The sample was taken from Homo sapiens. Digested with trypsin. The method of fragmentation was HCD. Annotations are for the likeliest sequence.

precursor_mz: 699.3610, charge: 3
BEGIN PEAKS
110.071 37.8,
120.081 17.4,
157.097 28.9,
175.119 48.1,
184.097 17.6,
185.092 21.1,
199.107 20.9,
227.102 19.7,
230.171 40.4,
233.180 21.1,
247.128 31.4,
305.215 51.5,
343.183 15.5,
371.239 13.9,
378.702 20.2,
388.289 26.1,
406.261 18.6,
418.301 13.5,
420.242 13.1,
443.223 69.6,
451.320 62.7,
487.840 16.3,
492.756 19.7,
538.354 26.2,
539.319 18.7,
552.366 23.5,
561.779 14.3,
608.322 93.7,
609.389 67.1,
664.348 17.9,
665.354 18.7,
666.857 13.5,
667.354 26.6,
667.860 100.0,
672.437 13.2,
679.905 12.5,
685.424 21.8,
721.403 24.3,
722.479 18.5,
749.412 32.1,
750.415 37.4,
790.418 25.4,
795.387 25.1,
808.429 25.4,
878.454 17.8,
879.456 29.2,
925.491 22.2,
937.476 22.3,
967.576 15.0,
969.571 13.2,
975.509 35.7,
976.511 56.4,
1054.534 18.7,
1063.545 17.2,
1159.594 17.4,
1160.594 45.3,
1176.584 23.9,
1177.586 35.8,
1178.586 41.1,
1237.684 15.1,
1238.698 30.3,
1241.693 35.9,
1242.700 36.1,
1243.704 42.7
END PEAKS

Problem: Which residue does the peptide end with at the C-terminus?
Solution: R, that is, arginine.

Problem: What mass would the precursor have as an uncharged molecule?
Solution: The value is 2095.061 Da, the product of (m/z − 1.00728) and 3.

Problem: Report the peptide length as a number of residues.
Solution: Number of residues: 17.

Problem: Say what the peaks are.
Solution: y1 +R 175.119 | y7 749.412 | y8 +E 878.454 | y9 +P 975.509 | y11 +PS 1159.594 | b1 +(+304.21)-T 406.261 | b3 +SD 608.322 | b4 +I 721.403 | b5 +S 808.429 | b6 +E 937.476 | b5-H2O 790.418 | intact tag 305.215

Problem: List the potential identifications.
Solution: (+304.21)-TSDISEPSPESSILSSR (prob. 99%)